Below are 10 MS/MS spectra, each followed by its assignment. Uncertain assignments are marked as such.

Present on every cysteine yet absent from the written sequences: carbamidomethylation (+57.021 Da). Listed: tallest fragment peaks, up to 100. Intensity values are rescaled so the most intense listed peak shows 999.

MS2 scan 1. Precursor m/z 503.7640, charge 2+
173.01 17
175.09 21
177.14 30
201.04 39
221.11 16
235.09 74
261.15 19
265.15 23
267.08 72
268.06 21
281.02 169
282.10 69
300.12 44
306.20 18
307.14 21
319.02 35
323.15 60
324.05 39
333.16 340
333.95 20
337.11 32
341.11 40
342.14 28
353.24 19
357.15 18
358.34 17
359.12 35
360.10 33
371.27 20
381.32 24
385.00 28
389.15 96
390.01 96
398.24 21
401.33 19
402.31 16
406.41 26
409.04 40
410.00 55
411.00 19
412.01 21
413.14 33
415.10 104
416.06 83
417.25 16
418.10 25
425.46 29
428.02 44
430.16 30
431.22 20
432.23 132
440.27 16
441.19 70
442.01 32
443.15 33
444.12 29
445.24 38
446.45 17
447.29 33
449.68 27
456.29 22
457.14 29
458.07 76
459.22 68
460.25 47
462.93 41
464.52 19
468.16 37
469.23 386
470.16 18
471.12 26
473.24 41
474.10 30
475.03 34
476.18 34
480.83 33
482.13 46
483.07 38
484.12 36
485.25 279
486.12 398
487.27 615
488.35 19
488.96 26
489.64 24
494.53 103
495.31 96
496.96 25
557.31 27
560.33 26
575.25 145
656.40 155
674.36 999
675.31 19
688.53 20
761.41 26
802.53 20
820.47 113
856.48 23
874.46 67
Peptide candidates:
  ATCGKGTRR (probable)
Assigned peaks:
| m/z | ion |
|---|---|
| 175.09 | y1 |
| 333.16 | b3 |
| 432.23 | y3 |
| 494.53 | p-H2O^2 |
| 557.31 | b6-H2O |
| 575.25 | b6 |
| 656.40 | y6-H2O |
| 674.36 | y6 |
| 675.31 | y6 iso1 |

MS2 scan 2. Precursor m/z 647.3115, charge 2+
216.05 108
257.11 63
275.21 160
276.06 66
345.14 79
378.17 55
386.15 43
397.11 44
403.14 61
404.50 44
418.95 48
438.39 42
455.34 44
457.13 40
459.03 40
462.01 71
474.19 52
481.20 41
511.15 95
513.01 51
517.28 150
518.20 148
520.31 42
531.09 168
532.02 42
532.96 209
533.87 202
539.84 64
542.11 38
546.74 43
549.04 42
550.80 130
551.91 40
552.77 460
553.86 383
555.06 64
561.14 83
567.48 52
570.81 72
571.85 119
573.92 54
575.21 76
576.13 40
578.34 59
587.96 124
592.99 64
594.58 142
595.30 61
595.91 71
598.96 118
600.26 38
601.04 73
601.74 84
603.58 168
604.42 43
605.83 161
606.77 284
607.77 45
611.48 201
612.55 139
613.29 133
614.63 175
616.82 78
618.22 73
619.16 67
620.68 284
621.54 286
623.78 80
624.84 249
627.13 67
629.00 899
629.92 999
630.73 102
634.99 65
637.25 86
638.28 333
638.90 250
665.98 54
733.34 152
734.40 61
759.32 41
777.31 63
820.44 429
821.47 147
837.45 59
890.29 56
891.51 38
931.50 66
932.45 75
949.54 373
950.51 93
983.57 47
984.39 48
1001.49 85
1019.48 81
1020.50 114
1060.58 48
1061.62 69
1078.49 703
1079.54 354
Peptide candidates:
  SQEESSELEKK (confident)
Assigned peaks:
| m/z | ion |
|---|---|
| 216.05 | b2 |
| 275.21 | y2 |
| 345.14 | b3 |
| 457.13 | b4-NH3 |
| 474.19 | b4 |
| 517.28 | y4 |
| 561.14 | b5 |
| 638.28 | p-H2O^2 |
| 733.34 | y6 |
| 734.40 | y6 iso1 |
| 759.32 | b7-H2O |
| 777.31 | b7 |
| 820.44 | y7 |
| 821.47 | y7 iso1 |
| 890.29 | b8 |
| 931.50 | y8-H2O |
| 932.45 | y8-NH3 |
| 949.54 | y8 |
| 950.51 | y8 iso1 |
| 1001.49 | b9-H2O |
| 1019.48 | b9 |
| 1060.58 | y9-H2O |
| 1078.49 | y9 |
| 1079.54 | y9 iso1 |

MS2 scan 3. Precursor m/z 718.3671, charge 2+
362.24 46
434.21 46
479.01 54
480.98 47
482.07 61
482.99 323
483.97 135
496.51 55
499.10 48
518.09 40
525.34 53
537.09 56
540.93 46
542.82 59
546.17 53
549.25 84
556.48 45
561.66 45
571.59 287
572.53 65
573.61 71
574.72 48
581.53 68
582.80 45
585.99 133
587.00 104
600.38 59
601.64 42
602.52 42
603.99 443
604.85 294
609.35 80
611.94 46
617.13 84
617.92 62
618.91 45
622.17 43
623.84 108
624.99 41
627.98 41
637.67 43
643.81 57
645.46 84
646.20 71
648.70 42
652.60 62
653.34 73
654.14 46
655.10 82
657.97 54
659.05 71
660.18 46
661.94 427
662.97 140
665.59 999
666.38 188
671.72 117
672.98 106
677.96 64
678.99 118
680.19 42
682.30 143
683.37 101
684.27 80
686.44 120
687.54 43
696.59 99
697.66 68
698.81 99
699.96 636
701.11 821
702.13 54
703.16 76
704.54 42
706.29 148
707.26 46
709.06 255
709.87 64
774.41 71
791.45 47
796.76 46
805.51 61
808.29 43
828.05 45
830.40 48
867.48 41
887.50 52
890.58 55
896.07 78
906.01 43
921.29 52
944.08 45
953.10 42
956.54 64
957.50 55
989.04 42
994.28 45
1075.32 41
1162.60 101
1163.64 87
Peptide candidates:
  ICCDLEVLASKK (probable)
Assigned peaks:
| m/z | ion |
|---|---|
| 362.24 | y3 |
| 434.21 | b3 |
| 549.25 | b4 |
| 645.46 | y6 |
| 661.94 | y11^2 |
| 791.45 | b6 |
| 887.50 | y8 |
| 1162.60 | y10 |
| 1163.64 | y10 iso1 |

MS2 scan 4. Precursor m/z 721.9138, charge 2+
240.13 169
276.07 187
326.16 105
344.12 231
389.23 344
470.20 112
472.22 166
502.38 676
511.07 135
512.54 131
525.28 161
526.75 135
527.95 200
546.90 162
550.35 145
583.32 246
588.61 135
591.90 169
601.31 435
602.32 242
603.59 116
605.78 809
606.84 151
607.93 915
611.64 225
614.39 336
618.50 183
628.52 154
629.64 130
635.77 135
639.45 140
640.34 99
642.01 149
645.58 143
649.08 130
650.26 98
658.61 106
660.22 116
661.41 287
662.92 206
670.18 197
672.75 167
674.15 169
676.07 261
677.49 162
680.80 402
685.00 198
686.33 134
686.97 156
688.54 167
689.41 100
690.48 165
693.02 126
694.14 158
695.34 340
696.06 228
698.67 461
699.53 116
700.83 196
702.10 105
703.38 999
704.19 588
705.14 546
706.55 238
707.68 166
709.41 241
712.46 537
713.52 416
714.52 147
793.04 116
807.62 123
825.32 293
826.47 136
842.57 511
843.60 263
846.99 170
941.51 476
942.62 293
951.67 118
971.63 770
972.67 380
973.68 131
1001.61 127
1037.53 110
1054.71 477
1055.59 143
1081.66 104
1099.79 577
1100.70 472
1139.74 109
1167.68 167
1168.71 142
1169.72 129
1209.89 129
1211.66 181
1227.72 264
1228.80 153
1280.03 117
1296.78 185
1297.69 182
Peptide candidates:
  SQQKEQLVLLEK (confident)
Assigned peaks:
| m/z | ion |
|---|---|
| 276.07 | y2 |
| 326.16 | b3-H2O |
| 344.12 | b3 |
| 389.23 | y3 |
| 472.22 | b4 |
| 502.38 | y4 |
| 550.35 | y9^2 |
| 583.32 | b5-H2O |
| 601.31 | b5 |
| 614.39 | y10^2 |
| 714.52 | y6 |
| 842.57 | y7 |
| 843.60 | y7 iso1 |
| 941.51 | b8 |
| 942.62 | b8 iso1 |
| 971.63 | y8 |
| 972.67 | y8 iso1 |
| 1054.71 | b9 |
| 1055.59 | b9 iso1 |
| 1081.66 | y9-H2O |
| 1099.79 | y9 |
| 1100.70 | y9 iso1 |
| 1167.68 | b10 |
| 1168.71 | b10 iso1 |
| 1227.72 | y10 |
| 1228.80 | y10 iso1 |
| 1296.78 | b11 |
| 1297.69 | b11 iso1 |

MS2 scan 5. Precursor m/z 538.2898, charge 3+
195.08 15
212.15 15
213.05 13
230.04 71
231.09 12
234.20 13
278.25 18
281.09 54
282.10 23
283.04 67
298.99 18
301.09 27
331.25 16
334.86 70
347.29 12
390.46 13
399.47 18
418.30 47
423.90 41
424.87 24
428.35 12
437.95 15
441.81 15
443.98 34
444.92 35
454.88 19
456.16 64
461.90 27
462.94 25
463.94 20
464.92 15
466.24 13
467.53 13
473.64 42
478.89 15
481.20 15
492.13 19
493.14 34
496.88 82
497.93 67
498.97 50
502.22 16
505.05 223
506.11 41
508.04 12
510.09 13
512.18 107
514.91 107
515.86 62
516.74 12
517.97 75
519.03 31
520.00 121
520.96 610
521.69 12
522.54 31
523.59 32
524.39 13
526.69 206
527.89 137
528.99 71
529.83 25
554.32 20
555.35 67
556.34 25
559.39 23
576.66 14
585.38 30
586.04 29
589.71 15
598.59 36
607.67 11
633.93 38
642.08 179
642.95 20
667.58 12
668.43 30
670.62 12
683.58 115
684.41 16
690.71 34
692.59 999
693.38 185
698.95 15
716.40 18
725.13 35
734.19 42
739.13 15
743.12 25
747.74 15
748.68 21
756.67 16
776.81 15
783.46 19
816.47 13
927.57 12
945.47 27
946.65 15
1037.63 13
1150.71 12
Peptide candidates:
  TQTLDKEELHALSK (confident)
Assigned peaks:
| m/z | ion |
|---|---|
| 230.04 | b2 |
| 418.30 | y4 |
| 505.05 | y13^3 |
| 520.96 | b9-H2O^2 |
| 555.35 | y5 |
| 556.34 | y5 iso1 |
| 559.39 | b5 |
| 585.38 | y10^2 |
| 598.59 | b10^2 |
| 633.93 | b11^2 |
| 642.08 | y11^2 |
| 668.43 | y6 |
| 683.58 | y12-H2O^2 |
| 692.59 | y12^2 |
| 734.19 | b13^2 |
| 945.47 | b8 |
| 946.65 | b8 iso1 |

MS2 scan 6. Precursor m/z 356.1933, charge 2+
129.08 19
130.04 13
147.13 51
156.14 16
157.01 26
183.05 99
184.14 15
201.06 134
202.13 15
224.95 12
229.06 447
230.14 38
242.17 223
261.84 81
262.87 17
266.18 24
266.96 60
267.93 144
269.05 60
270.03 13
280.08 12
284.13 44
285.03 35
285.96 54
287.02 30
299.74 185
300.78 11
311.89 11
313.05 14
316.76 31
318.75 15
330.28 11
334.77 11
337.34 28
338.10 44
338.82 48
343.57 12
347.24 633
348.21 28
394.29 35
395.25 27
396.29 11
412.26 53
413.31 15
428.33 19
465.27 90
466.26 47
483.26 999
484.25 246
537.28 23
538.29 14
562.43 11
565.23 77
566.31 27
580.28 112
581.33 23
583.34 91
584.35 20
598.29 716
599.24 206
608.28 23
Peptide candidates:
  DIAAGHK (probable)
Assigned peaks:
| m/z | ion |
|---|---|
| 147.13 | y1 |
| 201.06 | a2 |
| 229.06 | b2 |
| 242.17 | y5^2 |
| 266.18 | y2-H2O |
| 284.13 | y2 |
| 347.24 | p-H2O^2 |
| 412.26 | y4 |
| 413.31 | y4 iso1 |
| 465.27 | y5-H2O |
| 483.26 | y5 |
| 484.25 | y5 iso1 |
| 537.28 | a6 |
| 565.23 | b6 |
| 566.31 | b6 iso1 |

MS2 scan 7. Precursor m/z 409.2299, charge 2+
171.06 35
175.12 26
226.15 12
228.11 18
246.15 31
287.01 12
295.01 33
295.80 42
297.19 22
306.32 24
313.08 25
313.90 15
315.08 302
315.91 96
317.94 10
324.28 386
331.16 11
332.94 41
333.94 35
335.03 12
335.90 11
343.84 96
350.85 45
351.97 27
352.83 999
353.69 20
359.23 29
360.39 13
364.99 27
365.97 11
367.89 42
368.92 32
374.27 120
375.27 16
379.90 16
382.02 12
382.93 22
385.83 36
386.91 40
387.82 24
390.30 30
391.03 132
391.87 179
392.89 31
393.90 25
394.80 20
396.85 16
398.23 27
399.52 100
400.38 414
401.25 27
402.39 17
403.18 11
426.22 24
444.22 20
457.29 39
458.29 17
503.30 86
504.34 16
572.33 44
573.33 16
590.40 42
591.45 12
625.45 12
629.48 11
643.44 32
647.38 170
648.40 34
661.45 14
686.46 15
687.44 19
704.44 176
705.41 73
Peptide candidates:
  LGGSEKAR (confident)
Assigned peaks:
| m/z | ion |
|---|---|
| 171.06 | b2 |
| 175.12 | y1 |
| 246.15 | y2 |
| 297.19 | b4-H2O |
| 315.08 | b4 |
| 324.28 | y6^2 |
| 343.84 | y7-H2O^2 |
| 352.83 | y7^2 |
| 374.27 | y3 |
| 375.27 | y3 iso1 |
| 400.38 | p-H2O^2 |
| 426.22 | b5-H2O |
| 444.22 | b5 |
| 503.30 | y4 |
| 504.34 | y4 iso1 |
| 590.40 | y5 |
| 591.45 | y5 iso1 |
| 643.44 | b7 |
| 647.38 | y6 |
| 648.40 | y6 iso1 |
| 704.44 | y7 |
| 705.41 | y7 iso1 |

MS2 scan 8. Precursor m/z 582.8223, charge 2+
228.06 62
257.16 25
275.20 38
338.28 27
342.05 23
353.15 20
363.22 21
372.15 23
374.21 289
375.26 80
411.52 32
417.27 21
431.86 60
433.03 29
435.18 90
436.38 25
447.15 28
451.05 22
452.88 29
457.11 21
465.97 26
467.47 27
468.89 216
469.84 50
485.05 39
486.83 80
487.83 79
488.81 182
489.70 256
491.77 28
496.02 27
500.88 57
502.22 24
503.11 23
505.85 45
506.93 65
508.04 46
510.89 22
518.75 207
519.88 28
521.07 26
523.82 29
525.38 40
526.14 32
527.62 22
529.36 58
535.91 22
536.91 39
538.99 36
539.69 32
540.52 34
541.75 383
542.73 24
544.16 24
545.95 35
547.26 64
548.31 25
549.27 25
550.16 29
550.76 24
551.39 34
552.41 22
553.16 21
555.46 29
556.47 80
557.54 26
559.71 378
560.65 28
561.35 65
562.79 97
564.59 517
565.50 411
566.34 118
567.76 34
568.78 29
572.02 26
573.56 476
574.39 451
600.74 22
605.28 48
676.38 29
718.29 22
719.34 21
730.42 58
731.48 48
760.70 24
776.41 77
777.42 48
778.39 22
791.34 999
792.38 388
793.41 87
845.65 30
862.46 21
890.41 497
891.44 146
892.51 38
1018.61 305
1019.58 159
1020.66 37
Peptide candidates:
  YRDGIADVKK (confident)
Assigned peaks:
| m/z | ion |
|---|---|
| 257.16 | y2-H2O |
| 275.20 | y2 |
| 374.21 | y3 |
| 375.26 | y3 iso1 |
| 435.18 | b3 |
| 436.38 | b3 iso1 |
| 573.56 | p-H2O^2 |
| 605.28 | b5 |
| 676.38 | b6 |
| 730.42 | y7 |
| 791.34 | b7 |
| 792.38 | b7 iso1 |
| 890.41 | b8 |
| 891.44 | b8 iso1 |
| 1018.61 | b9 |
| 1019.58 | b9 iso1 |

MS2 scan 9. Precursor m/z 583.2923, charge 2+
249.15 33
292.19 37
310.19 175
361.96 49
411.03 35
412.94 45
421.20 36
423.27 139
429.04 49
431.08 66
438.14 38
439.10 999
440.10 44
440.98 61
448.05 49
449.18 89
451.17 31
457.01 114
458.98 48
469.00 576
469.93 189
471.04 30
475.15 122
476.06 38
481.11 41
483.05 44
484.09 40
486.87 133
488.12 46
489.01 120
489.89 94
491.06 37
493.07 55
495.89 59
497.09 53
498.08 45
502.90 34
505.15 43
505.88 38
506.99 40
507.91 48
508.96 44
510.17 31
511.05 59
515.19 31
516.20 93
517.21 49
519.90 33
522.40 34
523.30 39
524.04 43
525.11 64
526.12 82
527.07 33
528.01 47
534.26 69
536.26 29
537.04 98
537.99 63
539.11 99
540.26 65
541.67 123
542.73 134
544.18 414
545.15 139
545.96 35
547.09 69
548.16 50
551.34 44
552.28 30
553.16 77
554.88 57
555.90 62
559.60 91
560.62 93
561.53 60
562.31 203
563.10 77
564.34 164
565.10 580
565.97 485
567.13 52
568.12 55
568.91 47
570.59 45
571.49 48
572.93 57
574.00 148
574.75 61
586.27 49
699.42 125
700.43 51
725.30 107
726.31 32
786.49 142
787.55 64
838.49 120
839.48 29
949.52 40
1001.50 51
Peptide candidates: no peptide assigned

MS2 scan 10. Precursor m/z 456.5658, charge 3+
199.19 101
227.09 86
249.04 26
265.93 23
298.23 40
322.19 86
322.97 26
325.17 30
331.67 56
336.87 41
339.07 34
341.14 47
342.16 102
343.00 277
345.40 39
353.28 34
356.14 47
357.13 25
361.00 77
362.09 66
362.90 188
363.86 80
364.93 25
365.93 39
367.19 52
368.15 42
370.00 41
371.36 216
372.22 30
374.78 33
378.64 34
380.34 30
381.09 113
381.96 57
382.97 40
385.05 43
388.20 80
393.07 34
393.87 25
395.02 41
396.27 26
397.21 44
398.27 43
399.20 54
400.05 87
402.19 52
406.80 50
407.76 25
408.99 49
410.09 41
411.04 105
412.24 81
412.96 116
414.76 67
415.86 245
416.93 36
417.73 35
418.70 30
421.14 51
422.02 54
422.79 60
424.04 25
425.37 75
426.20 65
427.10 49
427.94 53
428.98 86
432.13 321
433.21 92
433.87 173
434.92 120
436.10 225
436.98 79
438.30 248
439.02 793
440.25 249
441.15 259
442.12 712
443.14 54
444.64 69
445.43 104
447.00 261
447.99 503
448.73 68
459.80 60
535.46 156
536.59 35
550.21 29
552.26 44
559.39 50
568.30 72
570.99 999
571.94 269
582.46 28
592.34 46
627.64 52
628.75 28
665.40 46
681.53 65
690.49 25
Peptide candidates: unknown

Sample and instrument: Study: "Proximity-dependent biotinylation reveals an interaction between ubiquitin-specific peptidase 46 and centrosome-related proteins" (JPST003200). The sample analysed here came from Mus musculus. Proteolytic enzyme: trypsin. Fragments were measured at unit resolution, so match them within 0.5 m/z.